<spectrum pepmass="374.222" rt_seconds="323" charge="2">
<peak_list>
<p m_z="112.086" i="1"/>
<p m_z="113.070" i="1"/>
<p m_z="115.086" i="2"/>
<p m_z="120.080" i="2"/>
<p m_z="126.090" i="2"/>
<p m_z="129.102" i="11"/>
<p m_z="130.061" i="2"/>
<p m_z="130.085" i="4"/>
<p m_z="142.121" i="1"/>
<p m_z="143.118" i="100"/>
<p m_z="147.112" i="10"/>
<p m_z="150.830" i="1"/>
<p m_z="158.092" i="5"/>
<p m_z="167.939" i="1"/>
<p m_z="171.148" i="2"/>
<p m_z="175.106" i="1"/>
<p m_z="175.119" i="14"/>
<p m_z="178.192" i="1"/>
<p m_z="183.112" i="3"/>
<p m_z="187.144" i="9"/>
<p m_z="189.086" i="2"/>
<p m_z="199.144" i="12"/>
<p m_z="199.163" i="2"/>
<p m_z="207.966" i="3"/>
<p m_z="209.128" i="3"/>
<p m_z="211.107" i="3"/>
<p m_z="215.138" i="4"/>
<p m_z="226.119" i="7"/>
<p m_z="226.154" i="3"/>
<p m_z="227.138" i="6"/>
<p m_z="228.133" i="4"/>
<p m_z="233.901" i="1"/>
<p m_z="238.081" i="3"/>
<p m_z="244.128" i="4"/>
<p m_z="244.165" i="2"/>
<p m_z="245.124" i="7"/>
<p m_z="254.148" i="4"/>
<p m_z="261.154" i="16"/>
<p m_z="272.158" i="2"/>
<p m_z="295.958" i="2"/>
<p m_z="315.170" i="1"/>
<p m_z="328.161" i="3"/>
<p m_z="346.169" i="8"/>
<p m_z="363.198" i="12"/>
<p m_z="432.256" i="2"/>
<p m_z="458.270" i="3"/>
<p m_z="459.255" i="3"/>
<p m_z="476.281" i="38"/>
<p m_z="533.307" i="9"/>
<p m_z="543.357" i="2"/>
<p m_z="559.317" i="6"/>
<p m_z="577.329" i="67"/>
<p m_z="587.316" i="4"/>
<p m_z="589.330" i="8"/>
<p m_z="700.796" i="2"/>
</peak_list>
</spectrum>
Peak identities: {"y1 +R": 175.119, "y3 +TS": 363.198, "y4 +L": 476.281, "y5 +G": 533.307, "b2 +TL": 215.138, "b3 +G": 272.158, "y1-NH3": 158.092, "y2-NH3": 245.124, "y3-NH3": 346.169, "y4-H2O": 458.270, "y4-NH3": 459.255, "b3-H2O": 254.148, "a2": 187.144, "a3": 244.165, "immonium R-NH3": 112.086}
Ranking:
* TLGLTSR (80%)
* other (20%)

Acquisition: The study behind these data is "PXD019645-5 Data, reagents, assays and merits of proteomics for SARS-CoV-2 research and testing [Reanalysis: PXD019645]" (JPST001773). The peptides come from proteins digested with trypsin. Analysis was carried out on Orbitrap Fusion Lumos.